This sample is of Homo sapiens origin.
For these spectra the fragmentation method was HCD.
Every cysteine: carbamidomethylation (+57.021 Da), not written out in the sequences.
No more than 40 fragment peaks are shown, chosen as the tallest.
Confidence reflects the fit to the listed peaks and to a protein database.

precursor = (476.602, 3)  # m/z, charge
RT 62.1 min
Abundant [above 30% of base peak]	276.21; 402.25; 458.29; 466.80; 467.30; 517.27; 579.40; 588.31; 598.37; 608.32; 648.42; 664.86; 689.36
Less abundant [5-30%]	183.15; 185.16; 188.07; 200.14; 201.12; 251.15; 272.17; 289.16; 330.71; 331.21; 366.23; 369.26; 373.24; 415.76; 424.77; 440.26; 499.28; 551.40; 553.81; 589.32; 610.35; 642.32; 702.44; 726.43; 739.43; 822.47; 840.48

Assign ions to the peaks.
289.16: y2
402.25: y3
517.27: y4
588.31: y5
689.36: y6
608.32: y10^2+
664.86: y11^2+
369.26: b3
579.40: b5
739.43: b6
840.48: b7
822.47: b7-H2O
185.16: a2
551.40: a5

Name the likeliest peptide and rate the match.
VLRPLCTADLNR - 0.99

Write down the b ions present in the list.
b3, b5, b6 and b7.

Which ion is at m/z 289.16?
It is y2 at m/z 289.16: the last 2 residues (NR), charge 1+.

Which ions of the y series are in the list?
y2, y3, y4, y5, y6, y10 and y11.